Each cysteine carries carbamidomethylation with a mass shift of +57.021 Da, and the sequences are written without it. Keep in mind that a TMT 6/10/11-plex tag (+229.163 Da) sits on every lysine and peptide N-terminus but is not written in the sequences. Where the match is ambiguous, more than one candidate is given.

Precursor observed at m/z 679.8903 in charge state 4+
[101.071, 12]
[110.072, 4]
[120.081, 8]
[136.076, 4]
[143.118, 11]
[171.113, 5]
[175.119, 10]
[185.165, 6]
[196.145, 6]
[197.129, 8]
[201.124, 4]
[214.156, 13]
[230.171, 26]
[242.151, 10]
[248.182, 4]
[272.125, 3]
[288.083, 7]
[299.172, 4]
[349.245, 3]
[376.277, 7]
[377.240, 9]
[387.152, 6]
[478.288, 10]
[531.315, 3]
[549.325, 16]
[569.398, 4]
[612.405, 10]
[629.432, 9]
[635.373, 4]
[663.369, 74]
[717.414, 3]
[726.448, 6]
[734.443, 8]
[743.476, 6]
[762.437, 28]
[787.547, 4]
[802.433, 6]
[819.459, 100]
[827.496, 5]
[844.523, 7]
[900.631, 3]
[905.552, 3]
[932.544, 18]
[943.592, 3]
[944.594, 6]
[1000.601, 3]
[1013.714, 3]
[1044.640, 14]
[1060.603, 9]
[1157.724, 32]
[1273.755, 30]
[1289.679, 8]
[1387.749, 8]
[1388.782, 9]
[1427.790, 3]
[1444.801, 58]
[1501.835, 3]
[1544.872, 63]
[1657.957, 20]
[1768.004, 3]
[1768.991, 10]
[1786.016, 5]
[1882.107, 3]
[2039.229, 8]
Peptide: FTANVGIQIVGDDLTVTNPKR, probability 0.99
Elemental formula: C115[13C]8H204N30[15N]2O36
Calculated monoisotopic mass: 2715.5325 Da
Mass error: -0.2 ppm
Backbone bonds with an ion: 16 of 20
Precursor neutral mass: 2715.532 Da
Assigned peaks:
m/z 175.119: y1
m/z 629.432: y3
m/z 743.476: y4
m/z 844.523: y5
m/z 943.592: y6
m/z 1044.640: y7
m/z 1157.724: y8
m/z 377.240: b1
m/z 478.288: b2
m/z 549.325: b3
m/z 663.369: b4
m/z 762.437: b5
m/z 819.459: b6
m/z 932.544: b7
m/z 1060.603: b8
m/z 1444.801: b12
m/z 612.405: y3-NH3
m/z 726.448: y4-NH3
m/z 827.496: y5-NH3
m/z 531.315: b3-H2O
m/z 802.433: b6-NH3
m/z 1427.790: b12-NH3
m/z 349.245: a1
m/z 635.373: a4
m/z 734.443: a5
m/z 143.118: GI-CO internal
m/z 171.113: GI internal
m/z 201.124: TV internal
m/z 214.156: IQ-CO internal
m/z 242.151: IQ internal
m/z 272.125: VGD internal
m/z 288.083: GDD internal
m/z 299.172: GIQ internal
m/z 387.152: VGDD internal
m/z 101.071: Q immonium
m/z 120.081: F immonium
m/z 230.171: tag ion

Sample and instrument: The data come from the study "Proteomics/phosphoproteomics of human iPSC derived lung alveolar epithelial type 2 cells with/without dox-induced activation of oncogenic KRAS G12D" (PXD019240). Sample organism: Homo sapiens. Recorded for this sample: strain: iPSC line with NKX2-1 GFP and SFTPC tdTomato reporters; material: iPSC-derived alveolar epithelial type 2 cells; genotype: doxycycline-inducible KRAS G12D in AAVS1; extract: whole proteome; tmt mix: doxycycline vs vehicle. Enzymatic digestion was performed using trypsin. Mass spectrometer: Q Exactive HF-X. Charge deconvolution was applied to those fragments whose charge was readable.